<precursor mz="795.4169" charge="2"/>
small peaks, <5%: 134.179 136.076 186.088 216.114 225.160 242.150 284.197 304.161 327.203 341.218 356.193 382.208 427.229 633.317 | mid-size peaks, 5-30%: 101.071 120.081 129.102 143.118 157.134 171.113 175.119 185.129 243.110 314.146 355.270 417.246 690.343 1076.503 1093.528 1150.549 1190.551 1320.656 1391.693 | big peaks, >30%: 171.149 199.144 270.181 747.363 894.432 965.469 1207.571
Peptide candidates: {"VVAIGGQAFGGSELER": "secure"}
Calculated mass: 1588.8209 Da
Mass error: -1.1 ppm
Explained intensity: 94%
From protein: Large ribosomal subunit protein uL10 (rplJ, A0A177PJ23)
Measured neutral mass: 1588.819 Da
Explained peaks:
  1207.571 y12
  199.144 b2
  270.181 b3
  894.432 y8
  747.363 y7
  965.469 y9
  171.149 a2
  1150.549 y11
  175.119 y1
  157.134 internal AI-28
  1391.693 y14
  1320.656 y13
  690.343 y6
  243.110 internal GGQ
  314.146 internal GGQA
  1093.528 y10
  417.246 y3
  185.129 internal AI
  1190.551 y12-17
  101.071 immonium Q
  171.113 internal VA
  143.118 internal VA-28
  120.081 immonium F
  1076.503 y10-17
  341.218 internal VAIG
  242.150 internal AIG
  186.088 internal GQ
  356.193 internal IGGQ
  633.317 y5
  304.161 y2
  284.197 internal VAI

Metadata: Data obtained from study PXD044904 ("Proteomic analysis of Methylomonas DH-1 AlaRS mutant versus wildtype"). The biological source of the sample is Methylomonas sp. The study asks why a single-point mutation (L219M) in alanyl-tRNA synthetase raises lactate tolerance in the methanotroph Methylomonas sp. DH-1. Whole-cell proteomes of strains carrying wild-type AlaRS or AlaRS L219M were compared under normal growth and lactate stress. Sample conditions: strain: DH-1; material: cells; medium: nitrate mineral salts medium with 20% methane. Enzyme used for proteolysis: trypsin. These are HCD spectra acquired on Q Exactive Plus.